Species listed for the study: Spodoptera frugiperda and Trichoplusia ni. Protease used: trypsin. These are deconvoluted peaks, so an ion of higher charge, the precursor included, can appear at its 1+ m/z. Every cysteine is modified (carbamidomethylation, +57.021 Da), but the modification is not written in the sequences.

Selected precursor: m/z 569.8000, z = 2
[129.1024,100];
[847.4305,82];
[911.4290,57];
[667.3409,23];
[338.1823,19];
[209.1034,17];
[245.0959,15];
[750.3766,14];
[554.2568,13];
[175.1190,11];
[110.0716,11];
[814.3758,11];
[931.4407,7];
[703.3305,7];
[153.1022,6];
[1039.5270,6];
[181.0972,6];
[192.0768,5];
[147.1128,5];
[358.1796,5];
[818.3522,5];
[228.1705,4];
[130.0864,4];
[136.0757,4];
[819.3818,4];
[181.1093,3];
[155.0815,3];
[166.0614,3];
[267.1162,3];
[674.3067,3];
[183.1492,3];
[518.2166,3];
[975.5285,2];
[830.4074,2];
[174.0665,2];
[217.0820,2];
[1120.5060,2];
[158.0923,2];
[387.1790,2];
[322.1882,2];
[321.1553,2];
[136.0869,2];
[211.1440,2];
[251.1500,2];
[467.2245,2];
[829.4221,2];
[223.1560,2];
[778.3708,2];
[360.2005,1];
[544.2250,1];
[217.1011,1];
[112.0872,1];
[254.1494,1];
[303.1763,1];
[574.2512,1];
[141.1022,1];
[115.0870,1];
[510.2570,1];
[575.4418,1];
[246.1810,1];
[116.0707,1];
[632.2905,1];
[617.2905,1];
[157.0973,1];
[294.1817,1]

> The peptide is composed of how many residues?
Number of residues: 9.

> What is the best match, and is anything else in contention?
VKPM[+15.9949]ISEYR
Probability correct: 99%
Other contenders: none

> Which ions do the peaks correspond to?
{"y7-CH4SO": 847.4305, "y7": 911.4290, "y5": 667.3409, "y2": 338.1823, "y6-CH4SO": 750.3766, "y4": 554.2568, "y1": 175.1190, "y6": 814.3758, "y8": 1039.5270, "internal PM[+15.9949]I": 358.1796, "b2": 228.1705, "imm(Y)": 136.0757, "y8-CH4SO": 975.5285, "y1-NH3": 158.0923, "y2-NH3": 321.1553, "b2-NH3": 211.1440, "y3": 467.2245, "imm(R-NH3)": 112.0872, "internal PM[+15.9949]ISE": 574.2512}